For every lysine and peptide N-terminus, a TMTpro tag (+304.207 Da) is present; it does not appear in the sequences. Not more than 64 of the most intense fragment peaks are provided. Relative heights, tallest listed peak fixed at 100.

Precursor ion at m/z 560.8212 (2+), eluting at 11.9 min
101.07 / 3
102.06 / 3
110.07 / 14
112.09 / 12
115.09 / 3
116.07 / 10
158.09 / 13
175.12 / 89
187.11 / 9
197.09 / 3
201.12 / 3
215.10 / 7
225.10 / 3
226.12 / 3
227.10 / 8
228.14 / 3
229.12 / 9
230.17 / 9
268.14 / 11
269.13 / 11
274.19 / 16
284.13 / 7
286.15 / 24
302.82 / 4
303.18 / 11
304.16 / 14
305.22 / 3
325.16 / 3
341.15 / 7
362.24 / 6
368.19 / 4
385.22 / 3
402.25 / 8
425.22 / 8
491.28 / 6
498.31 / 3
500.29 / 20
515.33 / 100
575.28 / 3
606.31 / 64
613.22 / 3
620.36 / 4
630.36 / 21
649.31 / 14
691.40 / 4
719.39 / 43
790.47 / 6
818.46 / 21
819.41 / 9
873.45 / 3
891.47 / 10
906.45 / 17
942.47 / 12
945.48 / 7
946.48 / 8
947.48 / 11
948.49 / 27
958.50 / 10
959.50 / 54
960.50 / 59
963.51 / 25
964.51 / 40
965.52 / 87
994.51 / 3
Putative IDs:
* GEDLVQR, very high, 99%
Chemical formula: C41[13C]7H82N12[15N]2O16; Calculated mass: 1119.6209 Da; Error: +6.2 ppm; Explained intensity: 43%; Protein: Utrophin (Utrn, E9Q6R7); Precursor neutral mass: 1119.628 Da; Residues the ladder does not order: none
Peak identities: 101.07 = imm Q; 102.06 = imm E; 112.09 = imm R-NH3; 158.09 = y(1)-NH3+; 175.12 = y(1)+; 286.15 = y(2)-NH3+; 303.18 = y(2)+; 305.22 = whole tag; 362.24 = b(1)+; 385.22 = y(3)-NH3+; 402.25 = y(3)+; 491.28 = b(2)+; 498.31 = y(4)-NH3+; 515.33 = y(4)+; 606.31 = b(3)+; 630.36 = y(5)+; 691.40 = a(4)+; 719.39 = b(4)+; 790.47 = a(5)+; 818.46 = b(5)+

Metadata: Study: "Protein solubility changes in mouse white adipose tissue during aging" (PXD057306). The sample material stems from Mus musculus. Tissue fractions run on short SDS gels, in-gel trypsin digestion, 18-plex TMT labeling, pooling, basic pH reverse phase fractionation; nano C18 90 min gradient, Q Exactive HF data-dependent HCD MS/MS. Recorded for this sample: run type: fraction series; material: white adipose tissue; fraction: basic pH reverse phase fraction 12. Protease: trypsin. MS instrument: Q Exactive HF | fragmentation: HCD.